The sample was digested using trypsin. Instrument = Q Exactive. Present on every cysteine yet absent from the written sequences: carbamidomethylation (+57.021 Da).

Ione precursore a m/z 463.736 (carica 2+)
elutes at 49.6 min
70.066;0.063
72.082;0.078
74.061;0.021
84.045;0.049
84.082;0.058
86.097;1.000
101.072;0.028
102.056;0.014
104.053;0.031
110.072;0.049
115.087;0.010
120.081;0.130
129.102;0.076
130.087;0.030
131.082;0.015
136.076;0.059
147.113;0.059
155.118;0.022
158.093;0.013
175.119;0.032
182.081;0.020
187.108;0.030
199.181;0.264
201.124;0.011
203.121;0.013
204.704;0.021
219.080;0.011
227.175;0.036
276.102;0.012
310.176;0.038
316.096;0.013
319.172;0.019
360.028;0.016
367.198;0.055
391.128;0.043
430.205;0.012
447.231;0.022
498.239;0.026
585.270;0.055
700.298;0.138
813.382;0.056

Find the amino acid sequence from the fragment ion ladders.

The neutral mass calculated from the precursor m/z 463.736 and charge 2+ is 925.457 Da.

Reading the y ions from the C-terminus, with water plus a proton (19.018) as the start:
y1 147.113: +128.095 = K
y2 310.176: +163.063 = Y
y3 367.198: +57.022 = G
y4 498.239: +131.041 = M
y5 585.270: +87.031 = S
y6 700.298: +115.028 = D
y7 813.382: +113.084 = L/I
Difference between MH+ and the last y ion: 113.08 = L/I

Sequence matched: LLDSMGYK (theoretical mass 925.458 Da). Telling L from I takes more than these masses.

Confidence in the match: very strong
Annotation:
ion	m/z
immonium K-NH3	84.082
immonium L/I	86.097
immonium M	104.053
y1-H2O	129.102
y1-NH3	130.087
immonium Y	136.076
y1	147.113
a2	199.181
int. SM	219.080
b2	227.175
int. SMG	276.102
y2	310.176
y3	367.198
int. DSMG	391.128
y4	498.239
y5	585.270
y6	700.298
y7	813.382